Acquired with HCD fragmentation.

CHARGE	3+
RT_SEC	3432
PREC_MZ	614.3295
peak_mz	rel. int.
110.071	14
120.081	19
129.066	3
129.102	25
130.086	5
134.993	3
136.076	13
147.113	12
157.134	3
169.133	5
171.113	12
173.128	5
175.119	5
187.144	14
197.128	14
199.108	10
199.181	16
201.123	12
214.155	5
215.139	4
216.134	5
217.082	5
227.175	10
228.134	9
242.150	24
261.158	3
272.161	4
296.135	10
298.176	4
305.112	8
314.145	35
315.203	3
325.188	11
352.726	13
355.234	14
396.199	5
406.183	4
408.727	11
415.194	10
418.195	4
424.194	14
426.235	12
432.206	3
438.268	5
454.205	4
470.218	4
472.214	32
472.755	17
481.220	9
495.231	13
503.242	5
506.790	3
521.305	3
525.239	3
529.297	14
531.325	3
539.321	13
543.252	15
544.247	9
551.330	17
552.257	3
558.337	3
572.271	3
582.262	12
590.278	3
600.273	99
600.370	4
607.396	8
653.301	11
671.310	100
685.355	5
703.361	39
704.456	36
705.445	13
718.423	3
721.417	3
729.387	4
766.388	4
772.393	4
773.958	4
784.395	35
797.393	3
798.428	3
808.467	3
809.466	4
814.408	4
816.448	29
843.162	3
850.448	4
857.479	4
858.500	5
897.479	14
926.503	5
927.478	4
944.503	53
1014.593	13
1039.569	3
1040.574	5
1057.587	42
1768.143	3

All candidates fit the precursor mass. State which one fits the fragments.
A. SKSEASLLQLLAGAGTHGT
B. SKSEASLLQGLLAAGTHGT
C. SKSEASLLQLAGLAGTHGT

Final answer: A, SKSEASLLQLLAGAGTHGT. Ion types: b and y; matched: 19 for A, 14 for B and 17 for C.

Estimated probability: 99%
Peak labels:
314.145: y3
415.194: y4
472.214: y5
543.252: y6
600.273: y7
671.310: y8
784.395: y9
897.479: y10
216.134: b2
432.206: b4
503.242: b5
590.278: b6
703.361: b7
816.448: b8
408.727: b8^2+
944.503: b9
472.755: b9^2+
1057.587: b10
529.297: b10^2+
296.135: y3-18
454.205: y5-18
525.239: y6-18
582.262: y7-18
653.301: y8-18
766.388: y9-18
199.108: b2-17
572.271: b6-18
685.355: b7-18
798.428: b8-18
927.478: b9-17
1039.569: b10-18
129.066: internal AG
173.128: internal SL-28
199.181: internal LL-28
201.123: internal SL
214.155: internal LQ-28
217.082: internal SE
227.175: internal LL
242.150: internal LQ
272.161: internal ASL
355.234: internal LLQ
110.071: H immonium